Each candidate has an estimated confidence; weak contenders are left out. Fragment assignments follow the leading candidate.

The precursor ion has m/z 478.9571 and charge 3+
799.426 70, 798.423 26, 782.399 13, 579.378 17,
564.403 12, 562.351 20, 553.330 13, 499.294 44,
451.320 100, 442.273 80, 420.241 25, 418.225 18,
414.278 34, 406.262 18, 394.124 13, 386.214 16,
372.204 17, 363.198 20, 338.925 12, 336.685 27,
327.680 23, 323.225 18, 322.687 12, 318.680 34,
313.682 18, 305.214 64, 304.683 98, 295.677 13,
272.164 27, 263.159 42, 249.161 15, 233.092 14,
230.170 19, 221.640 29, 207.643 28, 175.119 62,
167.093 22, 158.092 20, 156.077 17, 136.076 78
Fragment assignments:
451.320 y1+ +K(+304.21)
579.378 y2+ +Q
442.273 b1+ +(+304.21)-H
221.640 b1++
272.164 b2++ +T
336.685 b3++ +E
372.204 b4++ +A
562.351 y2-NH3+
263.159 b2-H2O++
327.680 b3-H2O++
363.198 b4-H2O++
414.278 a1+
305.214 whole tag
Proposed peptide: (+304.21)-HTEALQK(+304.21)
Posterior probability: 0.95
Calculated mass: 1433.8488 Da
Mass error: +0.5 ppm
Intensity explained: 40%
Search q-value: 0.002
Source protein: NFATC2-interacting protein (Nfatc2ip, Q6AYG7)
Species: Rattus norvegicus
Measured neutral mass: 1433.849 Da
Residues the ladder does not order: none

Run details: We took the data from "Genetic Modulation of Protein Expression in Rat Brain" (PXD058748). Sample origin: Rattus norvegicus. Recorded for this sample: material: whole brain. Cleavage enzyme: trypsin. Run on Orbitrap Fusion, fragmented with HCD.